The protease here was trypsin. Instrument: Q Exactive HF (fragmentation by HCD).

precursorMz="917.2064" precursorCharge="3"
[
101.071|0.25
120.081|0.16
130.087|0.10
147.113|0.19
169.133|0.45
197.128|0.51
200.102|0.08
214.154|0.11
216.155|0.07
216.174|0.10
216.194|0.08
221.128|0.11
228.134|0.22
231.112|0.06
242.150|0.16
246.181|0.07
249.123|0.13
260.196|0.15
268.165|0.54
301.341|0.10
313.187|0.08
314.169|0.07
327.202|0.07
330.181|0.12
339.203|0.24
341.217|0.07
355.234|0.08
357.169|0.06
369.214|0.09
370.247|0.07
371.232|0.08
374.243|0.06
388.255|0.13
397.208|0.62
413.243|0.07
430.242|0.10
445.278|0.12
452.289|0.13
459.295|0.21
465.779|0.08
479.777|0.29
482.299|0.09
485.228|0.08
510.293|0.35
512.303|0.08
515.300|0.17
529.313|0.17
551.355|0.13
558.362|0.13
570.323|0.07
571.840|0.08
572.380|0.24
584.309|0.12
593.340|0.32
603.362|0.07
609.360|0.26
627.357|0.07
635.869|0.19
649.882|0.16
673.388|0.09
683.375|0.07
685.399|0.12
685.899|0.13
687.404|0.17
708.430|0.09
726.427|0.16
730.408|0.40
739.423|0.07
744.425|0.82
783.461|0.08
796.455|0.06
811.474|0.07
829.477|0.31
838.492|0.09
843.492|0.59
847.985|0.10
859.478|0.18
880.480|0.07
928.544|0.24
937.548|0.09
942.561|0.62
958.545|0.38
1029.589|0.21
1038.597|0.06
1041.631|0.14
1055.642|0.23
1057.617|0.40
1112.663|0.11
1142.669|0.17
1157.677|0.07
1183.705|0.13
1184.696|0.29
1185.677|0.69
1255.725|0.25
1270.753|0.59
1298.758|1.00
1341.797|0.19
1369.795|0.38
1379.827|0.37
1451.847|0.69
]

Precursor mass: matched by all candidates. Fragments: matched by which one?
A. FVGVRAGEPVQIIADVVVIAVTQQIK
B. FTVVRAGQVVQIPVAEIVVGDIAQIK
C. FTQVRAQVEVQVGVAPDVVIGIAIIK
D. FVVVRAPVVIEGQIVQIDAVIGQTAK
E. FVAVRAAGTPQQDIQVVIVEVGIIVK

B, that is, FTVVRAGQVVQIPVAEIVVGDIAQIK.

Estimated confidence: almost certain
Assignments:
| m/z | ion |
|---|---|
| 1298.758 | b(12) |
| 744.425 | y(7) |
| 1451.847 | y(14) |
| 1185.677 | b(11) |
| 397.208 | internal PVAE |
| 942.561 | y(9) |
| 843.492 | y(8) |
| 268.165 | internal PVA |
| 197.128 | internal PV |
| 169.133 | internal PV-CO |
| 1057.617 | b(10) |
| 958.545 | b(9) |
| 510.293 | internal PVAEI |
| 593.340 | b(11)++ |
| 479.777 | b(9)++ |
| 1184.696 | y(11) |
| 609.360 | internal PVAEIV |
| 1255.725 | y(12) |
| 101.071 | Q immonium |
| 339.203 | internal QIP |
| 572.380 | y(5) |
| 1055.642 | y(10) |
| 228.134 | internal QV |
| 459.295 | y(4) |
| 147.113 | y(1) |
| 859.478 | b(8) |
| 687.404 | y(6) |
| 529.313 | b(10)++ |
| 242.150 | internal QI |
| 649.882 | b(12)++ |
| 726.427 | y(14)++ |
| 120.081 | F immonium |
| 260.196 | y(2) |
| 388.255 | y(3) |
| 249.123 | b(2) |
| 330.181 | b(3)-H2O |
| 214.154 | internal QI-CO |
| 221.128 | a(2) |
| 130.087 | y(1)-NH3 |
| 430.242 | b(8)++ |
| 847.985 | b(16)++ |
| 838.492 | y(16)-NH3++ |
| 937.548 | y(18)-NH3++ |
| 783.461 | b(15)++ |
| 200.102 | internal AQ |
| 371.232 | y(3)-NH3 |
| 313.187 | internal IAQ |
| 341.217 | internal VQI |
| 314.169 | internal AEI |
| 739.423 | b(14)-NH3++ |
| 1157.677 | a(11) |
| 327.202 | internal QVV |
| 370.247 | y(3)-H2O |
| 603.362 | b(5) |
| 413.243 | y(8)-H2O++ |
| 231.112 | b(2)-H2O |
| 1038.597 | y(20)++ |